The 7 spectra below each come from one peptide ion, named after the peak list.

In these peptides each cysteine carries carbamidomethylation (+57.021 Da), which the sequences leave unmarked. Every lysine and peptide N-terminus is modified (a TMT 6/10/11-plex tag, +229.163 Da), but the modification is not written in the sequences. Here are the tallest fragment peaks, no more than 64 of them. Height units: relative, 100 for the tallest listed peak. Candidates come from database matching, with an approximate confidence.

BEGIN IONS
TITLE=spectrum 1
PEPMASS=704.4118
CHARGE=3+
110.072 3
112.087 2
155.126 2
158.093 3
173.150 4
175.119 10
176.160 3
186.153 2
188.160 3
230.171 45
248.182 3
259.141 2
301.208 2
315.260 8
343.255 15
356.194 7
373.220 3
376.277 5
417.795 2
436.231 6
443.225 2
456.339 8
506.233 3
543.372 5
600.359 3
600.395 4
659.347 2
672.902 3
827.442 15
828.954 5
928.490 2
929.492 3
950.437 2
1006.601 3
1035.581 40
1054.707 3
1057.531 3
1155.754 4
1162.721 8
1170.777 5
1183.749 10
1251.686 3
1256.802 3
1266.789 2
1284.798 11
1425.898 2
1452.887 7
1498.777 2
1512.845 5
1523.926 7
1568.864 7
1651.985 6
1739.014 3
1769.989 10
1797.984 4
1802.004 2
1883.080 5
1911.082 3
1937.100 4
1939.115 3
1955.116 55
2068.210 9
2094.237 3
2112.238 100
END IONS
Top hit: LLSGPKETPAAQSPTR (confidence 0.99)
Fragment assignments:
112.087 → immonium R-NH3
158.093 → y1-NH3
175.119 → y1
230.171 → cleaved tag
259.141 → y2-NH3
315.260 → a1
343.255 → b1
356.194 → y3-NH3
373.220 → y3
443.225 → y4-NH3
456.339 → b2
543.372 → b3
600.395 → b4
659.347 → y6
827.442 → y8
928.490 → y9
1054.707 → b6
1057.531 → y10
1155.754 → a7
1183.749 → b7
1256.802 → a8
1266.789 → b8-H2O
1284.798 → b8
1452.887 → b10
1523.926 → b11
1568.864 → y13
1651.985 → b12
1739.014 → b13
1937.100 → b15

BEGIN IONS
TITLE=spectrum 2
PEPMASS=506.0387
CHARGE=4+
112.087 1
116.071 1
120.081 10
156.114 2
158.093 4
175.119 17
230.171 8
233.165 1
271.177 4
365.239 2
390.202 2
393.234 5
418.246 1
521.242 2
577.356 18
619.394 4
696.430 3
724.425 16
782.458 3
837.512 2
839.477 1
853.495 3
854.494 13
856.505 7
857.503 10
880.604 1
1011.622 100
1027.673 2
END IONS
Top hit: CMPTFQFFKK (confidence 0.90)
Fragment assignments:
120.081 → immonium F
230.171 → cleaved tag
390.202 → b1
521.242 → b2
880.604 → y3
1027.673 → y4

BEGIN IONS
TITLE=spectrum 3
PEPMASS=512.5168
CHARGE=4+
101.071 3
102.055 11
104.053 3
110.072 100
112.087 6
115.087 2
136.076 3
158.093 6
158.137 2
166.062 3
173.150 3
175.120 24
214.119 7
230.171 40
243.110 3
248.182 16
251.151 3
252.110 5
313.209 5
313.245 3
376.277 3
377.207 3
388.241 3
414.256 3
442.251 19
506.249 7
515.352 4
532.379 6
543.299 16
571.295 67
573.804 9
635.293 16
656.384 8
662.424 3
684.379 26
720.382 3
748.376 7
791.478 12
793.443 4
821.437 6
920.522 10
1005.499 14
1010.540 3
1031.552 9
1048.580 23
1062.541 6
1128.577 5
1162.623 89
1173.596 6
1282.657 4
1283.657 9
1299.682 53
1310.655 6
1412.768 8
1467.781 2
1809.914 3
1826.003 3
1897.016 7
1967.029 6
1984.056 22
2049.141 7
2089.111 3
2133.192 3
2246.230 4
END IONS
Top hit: M[Oxidation]EELHNQEMQKR (confidence 0.99)
Fragment assignments:
101.071 → immonium Q
102.055 → immonium E
104.053 → immonium M
110.072 → immonium H
112.087 → immonium R-NH3
158.093 → y1-NH3
175.120 → y1
230.171 → cleaved tag
243.110 → internal NQ
251.151 → internal LH
252.110 → internal HN
377.207 → b1
442.251 → b2-CH4SO
506.249 → b2
515.352 → y2-NH3
532.379 → y2
571.295 → b3-CH4SO
635.293 → b3
684.379 → b4-CH4SO
720.382 → a4
748.376 → b4
791.478 → y4
821.437 → b5-CH4SO
920.522 → y5
1031.552 → y6-NH3
1048.580 → y6
1162.623 → y7
1282.657 → y8-NH3
1299.682 → y8
1412.768 → y9

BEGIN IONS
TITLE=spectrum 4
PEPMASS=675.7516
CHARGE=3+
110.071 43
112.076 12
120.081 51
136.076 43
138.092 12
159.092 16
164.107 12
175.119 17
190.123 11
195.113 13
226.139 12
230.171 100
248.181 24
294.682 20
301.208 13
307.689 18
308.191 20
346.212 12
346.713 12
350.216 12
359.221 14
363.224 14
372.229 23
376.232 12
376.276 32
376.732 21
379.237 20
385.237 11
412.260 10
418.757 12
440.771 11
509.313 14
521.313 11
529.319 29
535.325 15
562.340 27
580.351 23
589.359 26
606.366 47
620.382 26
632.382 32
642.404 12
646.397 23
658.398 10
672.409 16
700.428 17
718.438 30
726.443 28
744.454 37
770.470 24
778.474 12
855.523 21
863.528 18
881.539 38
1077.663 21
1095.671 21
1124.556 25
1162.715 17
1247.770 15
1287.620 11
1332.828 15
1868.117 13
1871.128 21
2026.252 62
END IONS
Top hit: ALDLLYGMVSKK (confidence 0.90)
Fragment assignments:
136.076 → immonium Y
230.171 → cleaved tag
301.208 → b1
376.276 → y1
529.319 → b3
642.404 → b4

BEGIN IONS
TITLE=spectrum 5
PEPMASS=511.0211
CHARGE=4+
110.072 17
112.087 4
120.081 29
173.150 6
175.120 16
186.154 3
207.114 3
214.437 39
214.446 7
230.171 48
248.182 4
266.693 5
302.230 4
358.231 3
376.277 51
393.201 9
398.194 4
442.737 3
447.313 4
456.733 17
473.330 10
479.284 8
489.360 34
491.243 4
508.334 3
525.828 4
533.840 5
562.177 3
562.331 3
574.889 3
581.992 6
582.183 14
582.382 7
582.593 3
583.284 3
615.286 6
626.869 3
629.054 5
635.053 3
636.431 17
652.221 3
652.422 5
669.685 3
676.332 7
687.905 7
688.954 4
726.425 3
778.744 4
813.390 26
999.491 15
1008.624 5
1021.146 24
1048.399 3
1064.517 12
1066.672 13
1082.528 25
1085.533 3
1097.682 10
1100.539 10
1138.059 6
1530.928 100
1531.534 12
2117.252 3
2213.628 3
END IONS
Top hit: GACASHVSTM[Oxidation]ASFLK (confidence 0.99)
Fragment assignments:
110.072 → immonium H
120.081 → immonium F
230.171 → cleaved tag
358.231 → b2
376.277 → y1
398.194 → b6-H2O 2+
456.733 → b7 2+
489.360 → y2
491.243 → b8-H2O 2+
615.286 → b10-H2O 2+
636.431 → y3
676.332 → b5
813.390 → b6
999.491 → b8
1082.528 → b9-H2O
1100.539 → b9

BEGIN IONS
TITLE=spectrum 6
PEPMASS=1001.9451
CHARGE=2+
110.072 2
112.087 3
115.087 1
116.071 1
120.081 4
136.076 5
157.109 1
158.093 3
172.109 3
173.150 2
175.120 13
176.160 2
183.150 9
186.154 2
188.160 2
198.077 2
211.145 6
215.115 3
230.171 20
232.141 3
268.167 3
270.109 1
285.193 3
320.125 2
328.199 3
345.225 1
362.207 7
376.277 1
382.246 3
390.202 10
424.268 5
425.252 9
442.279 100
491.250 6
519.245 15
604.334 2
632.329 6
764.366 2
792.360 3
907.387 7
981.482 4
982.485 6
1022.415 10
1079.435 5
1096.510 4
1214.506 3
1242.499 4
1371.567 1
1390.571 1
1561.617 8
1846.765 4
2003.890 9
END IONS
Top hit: CELCDDGYFGDPLGR (confidence 0.99)
Fragment assignments:
112.087 → immonium R-NH3
120.081 → immonium F
136.076 → immonium Y
157.109 → y1-H2O
158.093 → y1-NH3
175.120 → y1
183.150 → internal PL-CO
211.145 → internal PL
215.115 → y2-NH3
230.171 → cleaved tag
232.141 → y2
268.167 → internal PLG
270.109 → internal GDP
320.125 → internal FGD
328.199 → y3-NH3
345.225 → y3
362.207 → a1
390.202 → b1
424.268 → y4-H2O
425.252 → y4-NH3
442.279 → y4
519.245 → b2
604.334 → a3
632.329 → b3
764.366 → a4
792.360 → b4
907.387 → b5
981.482 → y9
1022.415 → b6
1079.435 → b7
1096.510 → y10
1214.506 → a8
1242.499 → b8
1371.567 → y12
1561.617 → b11

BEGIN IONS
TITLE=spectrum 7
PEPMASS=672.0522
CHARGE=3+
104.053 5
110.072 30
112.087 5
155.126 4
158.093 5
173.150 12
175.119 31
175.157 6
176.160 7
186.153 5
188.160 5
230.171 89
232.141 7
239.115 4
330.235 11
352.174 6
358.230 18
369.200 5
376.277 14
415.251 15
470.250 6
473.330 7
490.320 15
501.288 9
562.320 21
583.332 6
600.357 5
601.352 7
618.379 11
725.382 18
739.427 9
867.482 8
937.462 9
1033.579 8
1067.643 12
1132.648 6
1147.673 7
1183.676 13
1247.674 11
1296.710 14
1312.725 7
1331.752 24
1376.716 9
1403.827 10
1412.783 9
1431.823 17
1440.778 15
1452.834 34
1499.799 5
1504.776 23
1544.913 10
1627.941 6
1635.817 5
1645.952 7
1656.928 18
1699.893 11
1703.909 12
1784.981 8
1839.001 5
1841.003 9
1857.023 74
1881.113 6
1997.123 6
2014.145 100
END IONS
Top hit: QGFPMKQGVLTHGR (confidence 0.99)
Fragment assignments:
104.053 → immonium M
110.072 → immonium H
112.087 → immonium R-NH3
158.093 → y1-NH3
175.119 → y1
230.171 → cleaved tag
232.141 → y2
330.235 → a1
352.174 → y3-NH3
358.230 → b1
369.200 → y3
415.251 → b2
470.250 → y4
562.320 → b3
583.332 → y5
739.427 → y7
867.482 → y8
1147.673 → b6
1403.827 → a9
1431.823 → b9
1452.834 → y11
1544.913 → b10
1627.941 → b11-H2O
1645.952 → b11
1656.928 → y13
2014.145 → prec

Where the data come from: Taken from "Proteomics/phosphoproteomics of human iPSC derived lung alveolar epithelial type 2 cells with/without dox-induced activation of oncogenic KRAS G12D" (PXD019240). Organism: Homo sapiens. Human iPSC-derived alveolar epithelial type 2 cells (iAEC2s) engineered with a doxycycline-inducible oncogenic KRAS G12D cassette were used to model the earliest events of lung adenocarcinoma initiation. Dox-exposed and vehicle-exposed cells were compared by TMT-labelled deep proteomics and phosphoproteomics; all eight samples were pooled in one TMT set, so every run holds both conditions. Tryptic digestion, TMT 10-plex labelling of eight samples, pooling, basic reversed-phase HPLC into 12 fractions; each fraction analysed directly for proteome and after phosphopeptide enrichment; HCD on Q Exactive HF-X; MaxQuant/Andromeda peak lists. The peptides come from proteins digested with trypsin. Acquired on Q Exactive HF-X. The peak lists were processed by MaxQuant, which moves fragments of known charge to their 1+ m/z.